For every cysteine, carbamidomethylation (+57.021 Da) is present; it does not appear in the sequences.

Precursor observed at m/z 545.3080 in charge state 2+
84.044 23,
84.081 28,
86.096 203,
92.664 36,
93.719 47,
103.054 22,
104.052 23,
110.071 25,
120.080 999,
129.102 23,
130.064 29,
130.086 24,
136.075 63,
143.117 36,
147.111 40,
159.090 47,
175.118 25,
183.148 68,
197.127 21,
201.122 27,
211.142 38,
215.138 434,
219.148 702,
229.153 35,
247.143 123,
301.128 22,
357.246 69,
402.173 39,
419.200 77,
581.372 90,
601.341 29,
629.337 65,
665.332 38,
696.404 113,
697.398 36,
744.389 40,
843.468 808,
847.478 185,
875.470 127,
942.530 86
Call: FVFDRPLPV
Confidence: firm
Also possible: none in contention
Calculated monoisotopic mass: 1088.6019 Da | Bonds covered: 6 of 8 | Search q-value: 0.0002 | Precursor neutral mass: 1088.601 Da
What each peak is: 120.080 -> imm. F, 843.468 -> y7, 219.148 -> a2, 215.138 -> y2, 86.096 -> imm. L/I, 847.478 -> a7, 875.470 -> b7, 247.143 -> b2, 696.404 -> y6, 581.372 -> y5, 942.530 -> y8, 419.200 -> internal-FDR, 183.148 -> internal-PL-CO, 211.142 -> internal-PL, 665.332 -> b5, 197.127 -> y2-H2O

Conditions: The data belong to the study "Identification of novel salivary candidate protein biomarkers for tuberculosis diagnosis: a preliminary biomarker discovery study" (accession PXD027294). The sample was obtained from Homo sapiens. Conditions of this sample: material: saliva. Protein cleavage by trypsin. The instrument was Q Exactive, and the fragmentation method was HCD.